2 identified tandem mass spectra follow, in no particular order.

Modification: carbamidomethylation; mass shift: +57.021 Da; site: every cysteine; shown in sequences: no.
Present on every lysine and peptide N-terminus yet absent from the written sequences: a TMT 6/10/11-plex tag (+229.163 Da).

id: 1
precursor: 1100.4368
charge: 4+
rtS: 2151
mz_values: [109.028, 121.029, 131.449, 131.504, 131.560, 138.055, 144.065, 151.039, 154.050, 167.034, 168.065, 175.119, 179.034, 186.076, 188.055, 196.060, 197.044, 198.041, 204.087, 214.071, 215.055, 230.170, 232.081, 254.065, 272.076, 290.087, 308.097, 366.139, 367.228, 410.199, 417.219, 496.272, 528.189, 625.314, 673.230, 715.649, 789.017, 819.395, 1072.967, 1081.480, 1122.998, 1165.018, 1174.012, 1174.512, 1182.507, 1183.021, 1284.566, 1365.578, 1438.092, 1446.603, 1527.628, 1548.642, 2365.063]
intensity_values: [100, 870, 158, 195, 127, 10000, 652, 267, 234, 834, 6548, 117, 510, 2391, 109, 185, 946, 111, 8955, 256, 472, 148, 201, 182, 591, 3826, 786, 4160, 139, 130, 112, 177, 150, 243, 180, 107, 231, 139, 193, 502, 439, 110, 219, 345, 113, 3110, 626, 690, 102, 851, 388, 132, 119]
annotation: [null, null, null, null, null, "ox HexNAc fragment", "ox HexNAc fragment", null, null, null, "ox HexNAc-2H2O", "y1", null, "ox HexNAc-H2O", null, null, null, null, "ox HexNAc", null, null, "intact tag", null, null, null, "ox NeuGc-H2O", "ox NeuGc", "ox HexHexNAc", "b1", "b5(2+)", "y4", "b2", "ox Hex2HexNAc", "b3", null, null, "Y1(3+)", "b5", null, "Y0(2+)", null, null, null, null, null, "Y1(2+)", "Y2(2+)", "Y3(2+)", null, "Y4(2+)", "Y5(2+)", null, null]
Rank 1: HEEGHMLN[Glycan:HexNAc4Hex5NeuGc2]CTCFGQGR
Match probability: 90%
Error: +2.4 ppm
Taxon: Mus musculus

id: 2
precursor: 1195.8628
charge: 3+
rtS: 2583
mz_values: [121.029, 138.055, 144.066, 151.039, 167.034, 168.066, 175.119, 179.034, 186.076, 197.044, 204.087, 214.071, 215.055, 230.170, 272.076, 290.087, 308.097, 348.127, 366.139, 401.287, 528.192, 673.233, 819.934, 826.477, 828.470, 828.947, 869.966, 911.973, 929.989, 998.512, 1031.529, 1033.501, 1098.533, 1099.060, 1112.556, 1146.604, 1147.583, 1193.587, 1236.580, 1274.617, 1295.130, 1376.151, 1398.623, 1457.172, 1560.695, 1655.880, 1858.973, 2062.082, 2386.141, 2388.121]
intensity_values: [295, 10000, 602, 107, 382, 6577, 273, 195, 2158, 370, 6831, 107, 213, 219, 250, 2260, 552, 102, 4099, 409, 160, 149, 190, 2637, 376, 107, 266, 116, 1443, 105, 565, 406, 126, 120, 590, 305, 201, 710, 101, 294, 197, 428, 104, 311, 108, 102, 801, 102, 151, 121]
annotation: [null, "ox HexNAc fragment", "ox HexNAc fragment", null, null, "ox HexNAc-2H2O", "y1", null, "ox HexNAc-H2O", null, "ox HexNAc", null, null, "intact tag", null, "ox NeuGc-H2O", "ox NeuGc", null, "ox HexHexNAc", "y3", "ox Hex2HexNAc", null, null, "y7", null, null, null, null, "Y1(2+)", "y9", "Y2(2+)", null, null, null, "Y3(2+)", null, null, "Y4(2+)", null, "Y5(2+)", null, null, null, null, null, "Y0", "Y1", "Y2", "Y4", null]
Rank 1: N[Glycan:HexNAc4Hex5NeuGc1]QSVGDPNVDLIR
Match probability: 90%
Error: +2.9 ppm
Taxon: Mus musculus

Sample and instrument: Species sampled: Mus musculus. The study maps protein phosphorylation in mouse liver at day 5 after partial hepatectomy, the termination phase of liver regeneration. It compares this with control liver. Samples were TMT-labelled and pooled, fractionated by high-pH reverse-phase chromatography, and phosphopeptides were enriched before LC-MS/MS. Sample conditions: material: liver; extract: phosphopeptides (IMAC enrichment). The peptides come from proteins digested with trypsin. Instrument used: Q Exactive Plus. Fragmentation used: HCD.